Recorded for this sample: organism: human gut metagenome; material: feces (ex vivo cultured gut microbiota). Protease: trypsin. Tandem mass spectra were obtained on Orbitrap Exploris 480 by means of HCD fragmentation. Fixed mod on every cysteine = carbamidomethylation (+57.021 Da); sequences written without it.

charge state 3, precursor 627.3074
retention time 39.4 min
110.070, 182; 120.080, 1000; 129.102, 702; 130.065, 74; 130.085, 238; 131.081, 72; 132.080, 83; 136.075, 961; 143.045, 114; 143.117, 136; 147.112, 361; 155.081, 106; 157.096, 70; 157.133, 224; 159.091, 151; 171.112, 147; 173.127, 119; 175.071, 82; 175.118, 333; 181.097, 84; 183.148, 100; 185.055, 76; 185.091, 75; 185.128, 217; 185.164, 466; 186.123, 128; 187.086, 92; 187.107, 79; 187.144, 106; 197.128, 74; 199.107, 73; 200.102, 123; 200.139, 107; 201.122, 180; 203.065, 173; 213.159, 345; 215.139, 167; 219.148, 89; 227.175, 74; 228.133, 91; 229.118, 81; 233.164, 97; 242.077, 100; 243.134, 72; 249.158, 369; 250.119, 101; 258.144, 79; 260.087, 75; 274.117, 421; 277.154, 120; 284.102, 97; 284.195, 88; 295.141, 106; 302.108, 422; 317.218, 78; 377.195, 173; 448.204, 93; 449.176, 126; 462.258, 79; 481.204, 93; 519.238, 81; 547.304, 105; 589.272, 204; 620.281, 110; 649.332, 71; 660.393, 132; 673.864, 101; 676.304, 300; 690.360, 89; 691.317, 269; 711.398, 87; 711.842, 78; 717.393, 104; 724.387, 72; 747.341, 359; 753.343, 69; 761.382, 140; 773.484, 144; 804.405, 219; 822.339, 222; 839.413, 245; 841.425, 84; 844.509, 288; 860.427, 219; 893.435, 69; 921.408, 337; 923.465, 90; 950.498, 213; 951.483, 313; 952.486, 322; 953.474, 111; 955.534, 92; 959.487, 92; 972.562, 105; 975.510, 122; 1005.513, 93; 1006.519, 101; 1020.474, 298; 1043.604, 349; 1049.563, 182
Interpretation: KGEMNFDVVIASPDAMR - 99%
Modified residues: none
Calculated monoisotopic mass: 1878.8968 Da
Precursor mass error: +1.9 ppm
Matched intensity: 22%
Bonds covered: 9 of 16
Observed mass: 1878.900 Da
Residues the ladder does not order: K1-G2, E3-D7, P13-D14, A15-M16
Annotation: 120.08 imm(F), 175.12 y1, 186.12 b2, 284.20 int. VIA, 295.14 y5²⁺, 377.20 y3, 589.27 y5, 676.30 y6, 747.34 y7, 822.34 b7, 860.43 y8, 921.41 b8, 959.49 y9, 1020.47 b9